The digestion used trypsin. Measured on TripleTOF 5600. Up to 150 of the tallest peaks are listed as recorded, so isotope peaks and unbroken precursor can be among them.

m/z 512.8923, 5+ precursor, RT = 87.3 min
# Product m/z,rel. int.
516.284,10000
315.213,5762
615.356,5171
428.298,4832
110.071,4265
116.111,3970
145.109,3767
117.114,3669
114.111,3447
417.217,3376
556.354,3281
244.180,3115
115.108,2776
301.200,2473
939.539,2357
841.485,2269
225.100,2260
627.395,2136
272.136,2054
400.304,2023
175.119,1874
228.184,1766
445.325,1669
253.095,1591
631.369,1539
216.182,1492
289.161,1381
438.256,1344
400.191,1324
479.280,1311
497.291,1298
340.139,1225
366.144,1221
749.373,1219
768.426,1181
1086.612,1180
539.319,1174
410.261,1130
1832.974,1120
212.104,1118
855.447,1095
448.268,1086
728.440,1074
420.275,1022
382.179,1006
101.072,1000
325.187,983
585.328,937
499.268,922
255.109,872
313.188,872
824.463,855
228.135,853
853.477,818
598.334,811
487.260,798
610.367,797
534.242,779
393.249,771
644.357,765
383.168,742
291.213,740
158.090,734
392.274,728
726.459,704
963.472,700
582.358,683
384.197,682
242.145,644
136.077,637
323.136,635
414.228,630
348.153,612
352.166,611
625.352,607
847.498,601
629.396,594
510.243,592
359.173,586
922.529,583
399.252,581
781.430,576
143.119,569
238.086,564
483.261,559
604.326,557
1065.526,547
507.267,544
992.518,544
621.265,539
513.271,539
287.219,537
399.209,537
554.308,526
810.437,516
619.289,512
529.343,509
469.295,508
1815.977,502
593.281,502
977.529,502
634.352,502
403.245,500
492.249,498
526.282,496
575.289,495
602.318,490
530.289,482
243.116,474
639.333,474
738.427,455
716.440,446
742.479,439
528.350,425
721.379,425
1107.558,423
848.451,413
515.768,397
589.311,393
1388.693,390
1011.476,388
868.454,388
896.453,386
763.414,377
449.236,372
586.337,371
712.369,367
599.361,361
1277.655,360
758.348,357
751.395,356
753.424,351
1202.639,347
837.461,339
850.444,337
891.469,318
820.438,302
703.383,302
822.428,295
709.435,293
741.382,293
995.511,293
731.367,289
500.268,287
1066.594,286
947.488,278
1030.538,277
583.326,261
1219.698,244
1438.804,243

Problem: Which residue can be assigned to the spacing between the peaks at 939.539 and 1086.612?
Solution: Gap 147.073: phenylalanine (F), residue mass 147.068.

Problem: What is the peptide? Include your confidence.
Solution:
- [iTRAQ4plex]-VAIQAVDHSHK[iTRAQ4plex]FPNIVVQNR	near certain

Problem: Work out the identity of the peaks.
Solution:
110.071: imm H
114.111: tag reporter
115.108: tag reporter
116.111: tag reporter
117.114: tag reporter
145.109: whole tag
158.090: y1-NH3+
175.119: y1+
212.104: internal PN
216.182: a1+
228.135: internal NI
244.180: b1+
253.095: internal DH
272.136: y2-NH3+
287.219: a2+
289.161: y2+
313.188: internal AIQ
315.213: b2+
325.187: internal PNI
359.173: internal FPN
392.274: internal K[iTRAQ4plex]F-CO
399.209: y3-H2O+
400.191: y3-NH3+
400.304: a3+
410.261: internal HK[iTRAQ4plex]
417.217: y3+
420.275: internal K[iTRAQ4plex]F
428.298: b3+
479.280: internal SHK[iTRAQ4plex]-H2O
497.291: internal SHK[iTRAQ4plex]
499.268: y4-NH3+
500.268: y4-NH3+ isotope
516.284: y4+
556.354: b4+
598.334: y5-NH3+
610.367: b5-NH3+
615.356: y5+
627.395: b5+
631.369: internal K[iTRAQ4plex]FPN
634.352: internal HSHK[iTRAQ4plex]
644.357: internal SHK[iTRAQ4plex]F
709.435: b6-NH3+
726.459: b6+
728.440: y6+
824.463: b7-NH3+
841.485: b7+
939.539: y8+
1086.612: y9+
1202.639: b10+
1815.977: b14-NH3+
1832.974: b14+

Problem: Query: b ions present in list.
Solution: b1, b2, b3, b4, b5, b6, b7, b10 and b14.

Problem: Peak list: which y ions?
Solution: y1, y2, y3, y4, y5, y6, y8 and y9.

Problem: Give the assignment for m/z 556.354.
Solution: You are looking at b4+ at m/z 556.354, which corresponds to the first 4 residues (VAIQ), charge 1+.